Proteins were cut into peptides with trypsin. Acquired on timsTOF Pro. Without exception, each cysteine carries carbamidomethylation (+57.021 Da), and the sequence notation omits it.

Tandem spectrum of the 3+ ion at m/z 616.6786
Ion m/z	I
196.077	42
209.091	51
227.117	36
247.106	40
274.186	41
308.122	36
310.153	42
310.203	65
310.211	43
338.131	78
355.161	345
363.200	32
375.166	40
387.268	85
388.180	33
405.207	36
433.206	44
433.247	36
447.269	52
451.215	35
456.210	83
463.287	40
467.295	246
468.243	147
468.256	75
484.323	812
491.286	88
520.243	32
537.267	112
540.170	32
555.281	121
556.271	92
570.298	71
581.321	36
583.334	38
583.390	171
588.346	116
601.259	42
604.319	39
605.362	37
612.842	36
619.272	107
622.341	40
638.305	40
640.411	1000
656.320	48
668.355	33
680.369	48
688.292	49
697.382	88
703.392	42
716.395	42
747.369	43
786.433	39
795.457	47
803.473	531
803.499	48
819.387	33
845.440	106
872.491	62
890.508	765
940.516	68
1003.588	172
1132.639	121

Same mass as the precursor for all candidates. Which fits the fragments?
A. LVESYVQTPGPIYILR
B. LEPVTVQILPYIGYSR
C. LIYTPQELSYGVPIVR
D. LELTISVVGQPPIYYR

The answer is LIYTPQELSYGVPIVR, option C.

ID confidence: 0.99
Peak labels: y2 (274.19); y3 (387.27); y4 (484.32); y5 (583.39); y6 (640.41); y7 (803.47); y8 (890.51); y9 (1003.59); y10 (1132.64); b4 (491.29); b5 (588.35); b6 (716.40); b7 (845.44); y4-NH3 (467.30); y8-H2O (872.49); y11-NH3^2+ (622.34); b8-H2O (940.52); a4 (463.29); SYG internal (308.12); VPI internal (310.21); PQE internal (355.16); TPQE internal (456.21); PQEL internal (468.24)